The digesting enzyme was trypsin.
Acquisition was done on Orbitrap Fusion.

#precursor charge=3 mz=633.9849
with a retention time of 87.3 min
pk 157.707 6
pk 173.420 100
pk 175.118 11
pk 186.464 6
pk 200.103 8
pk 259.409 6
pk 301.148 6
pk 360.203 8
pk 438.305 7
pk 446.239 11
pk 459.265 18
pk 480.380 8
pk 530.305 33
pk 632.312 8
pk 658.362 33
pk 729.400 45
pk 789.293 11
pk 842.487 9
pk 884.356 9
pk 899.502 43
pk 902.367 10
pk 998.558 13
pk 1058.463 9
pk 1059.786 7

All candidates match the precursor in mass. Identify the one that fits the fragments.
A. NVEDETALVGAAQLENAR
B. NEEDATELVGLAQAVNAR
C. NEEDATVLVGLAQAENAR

Candidate B.

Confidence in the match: near certain
Peaks accounted for: y7 = 729.400, y9 = 899.502, y6 = 658.362, y5 = 530.305, y4 = 459.265, y10 = 998.558, y1 = 175.118, b7 = 789.293, b8 = 902.367, y8 = 842.487, b10 = 1058.463, b8-H2O = 884.356, y3 = 360.203, AQ internal = 200.103